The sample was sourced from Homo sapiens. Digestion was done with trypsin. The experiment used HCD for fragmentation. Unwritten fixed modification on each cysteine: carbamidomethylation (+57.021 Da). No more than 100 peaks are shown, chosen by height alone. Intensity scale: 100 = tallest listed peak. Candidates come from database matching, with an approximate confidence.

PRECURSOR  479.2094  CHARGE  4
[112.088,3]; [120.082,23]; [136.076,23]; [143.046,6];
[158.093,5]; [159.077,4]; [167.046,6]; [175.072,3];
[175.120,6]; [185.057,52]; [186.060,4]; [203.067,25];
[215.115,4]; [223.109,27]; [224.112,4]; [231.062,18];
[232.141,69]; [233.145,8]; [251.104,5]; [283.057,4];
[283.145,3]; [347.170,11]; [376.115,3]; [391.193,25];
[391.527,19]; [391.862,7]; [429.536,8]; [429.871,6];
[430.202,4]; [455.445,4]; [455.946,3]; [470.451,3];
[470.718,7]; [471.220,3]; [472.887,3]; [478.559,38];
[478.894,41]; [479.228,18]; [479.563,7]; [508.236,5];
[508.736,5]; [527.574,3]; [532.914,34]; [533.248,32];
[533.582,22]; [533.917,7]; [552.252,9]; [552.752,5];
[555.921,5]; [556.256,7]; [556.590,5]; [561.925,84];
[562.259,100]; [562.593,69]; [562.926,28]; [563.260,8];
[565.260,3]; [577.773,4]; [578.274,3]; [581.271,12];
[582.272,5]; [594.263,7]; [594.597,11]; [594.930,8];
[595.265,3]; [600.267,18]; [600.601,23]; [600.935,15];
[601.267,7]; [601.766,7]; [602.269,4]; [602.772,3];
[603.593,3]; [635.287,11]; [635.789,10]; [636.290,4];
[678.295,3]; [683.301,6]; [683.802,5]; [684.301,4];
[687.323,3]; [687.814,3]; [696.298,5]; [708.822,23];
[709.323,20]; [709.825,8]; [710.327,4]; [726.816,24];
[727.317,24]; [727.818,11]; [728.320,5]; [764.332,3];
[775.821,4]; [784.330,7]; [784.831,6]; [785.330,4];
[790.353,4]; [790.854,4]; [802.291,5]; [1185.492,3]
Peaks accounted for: 175.120 -> y1 +R, 232.141 -> y2 +G, 347.170 -> y3 +D, 581.271 -> y5 +SF, 696.298 -> y6 +D, 508.236 -> y8^2 +YR, 391.193 -> y9^3 +R, 429.536 -> y10^3 +D, 532.914 -> y12^3 +YF, 561.925 -> y13^3 +S, 600.267 -> y14^3 +D, 231.062 -> b2 +DD, 784.330 -> b12^2, 158.093 -> y1-NH3, 215.115 -> y2-NH3, 577.773 -> y9-NH3^2, 635.287 -> y10-NH3^2, 708.822 -> y11-NH3^2, 790.353 -> y12-NH3^2, 775.821 -> b12-NH3^2, 203.067 -> a2, 223.109 -> internal-SY-CO, 251.104 -> internal-SY, 582.272 -> internal-YFDR, 112.088 -> imm R-NH3, 120.082 -> imm F, 136.076 -> imm Y, 224.112 -> internal-SY-CO M+1, 233.145 -> y2 M+1, 391.527 -> y9^3 M+1, 391.862 -> y9^3 M+2, 429.871 -> y10^3 M+1, 430.202 -> y10^3 M+2, 508.736 -> y8^2 M+1, 533.248 -> y12^3 M+1, 533.582 -> y12^3 M+2, 533.917 -> y12^3 M+3, 562.259 -> y13^3 M+1, 562.593 -> y13^3 M+2, 562.926 -> y13^3 M+3, 578.274 -> y9-NH3^2 M+1, 600.601 -> y14^3 M+1, 600.935 -> y14^3 M+2, 601.267 -> y14^3 M+3, 635.789 -> y10-NH3^2 M+1, 636.290 -> y10-NH3^2 M+2, 709.323 -> y11-NH3^2 M+1, 709.825 -> y11-NH3^2 M+2, 710.327 -> y11-NH3^2 M+3, 784.831 -> b12^2 M+1, 785.330 -> b12^2 M+2, 790.854 -> y12-NH3^2 M+1
What it could be:
1) DDSYFDRYRDSFDGR 0.99
Mass error: +5.7 ppm; Backbone bonds with an ion: 11 of 14; Protein: Nuclear receptor coactivator 5 (NCOA5, Q9HCD5); Measured neutral mass: 1912.808 Da